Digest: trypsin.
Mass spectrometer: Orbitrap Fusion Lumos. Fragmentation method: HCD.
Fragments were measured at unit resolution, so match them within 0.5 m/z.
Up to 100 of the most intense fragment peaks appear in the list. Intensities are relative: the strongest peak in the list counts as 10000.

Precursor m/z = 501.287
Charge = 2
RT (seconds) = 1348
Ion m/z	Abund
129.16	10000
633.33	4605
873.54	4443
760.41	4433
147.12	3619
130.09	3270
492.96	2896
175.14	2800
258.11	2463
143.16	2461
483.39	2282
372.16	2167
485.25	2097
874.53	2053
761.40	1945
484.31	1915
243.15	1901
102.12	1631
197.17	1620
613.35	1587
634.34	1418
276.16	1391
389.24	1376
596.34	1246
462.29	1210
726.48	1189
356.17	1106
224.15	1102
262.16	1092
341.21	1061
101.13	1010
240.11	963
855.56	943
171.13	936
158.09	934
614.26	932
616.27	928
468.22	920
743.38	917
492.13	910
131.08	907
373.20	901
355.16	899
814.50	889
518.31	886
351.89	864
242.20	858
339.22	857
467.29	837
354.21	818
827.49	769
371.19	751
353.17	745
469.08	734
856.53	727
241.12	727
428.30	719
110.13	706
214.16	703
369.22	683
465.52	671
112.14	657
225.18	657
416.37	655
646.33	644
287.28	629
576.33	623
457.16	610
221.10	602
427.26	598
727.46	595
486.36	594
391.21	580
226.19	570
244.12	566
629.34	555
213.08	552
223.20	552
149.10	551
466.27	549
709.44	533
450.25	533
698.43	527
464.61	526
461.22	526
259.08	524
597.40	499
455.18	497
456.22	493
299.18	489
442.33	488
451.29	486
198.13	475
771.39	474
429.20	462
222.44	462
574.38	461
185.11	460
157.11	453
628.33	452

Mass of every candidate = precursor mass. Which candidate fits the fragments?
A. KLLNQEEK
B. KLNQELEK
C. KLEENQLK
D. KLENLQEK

Option: B; peptide: KLNQELEK. A count of matched b and y ions gives 12 for A, 14 for B, 9 for C and 12 for D.

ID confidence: 0.99
Peak annotations: y1-H2O = 129.16 | y7 = 873.54 | y6 = 760.41 | y1 = 147.12 | y2-H2O = 258.11 | y7 isotope = 874.53 | y6 isotope = 761.40 | b5 = 613.35 | y2 = 276.16 | y3 = 389.24 | b5-NH3 = 596.34 | b6 = 726.48 | b3 = 356.17 | b2-H2O = 224.15 | a1 = 101.13 | b7 = 855.56 | y6-NH3 = 743.38 | y4 = 518.31 | b2 = 242.20 | b3-NH3 = 339.22 | b4-NH3 = 467.29 | a7 = 827.49 | a2 = 214.16 | y5 = 646.33 | b6 isotope = 727.46 | y5-NH3 = 629.34 | b6-NH3 = 709.44 | a6 = 698.43 | b5-NH3 isotope = 597.40 | y5-H2O = 628.33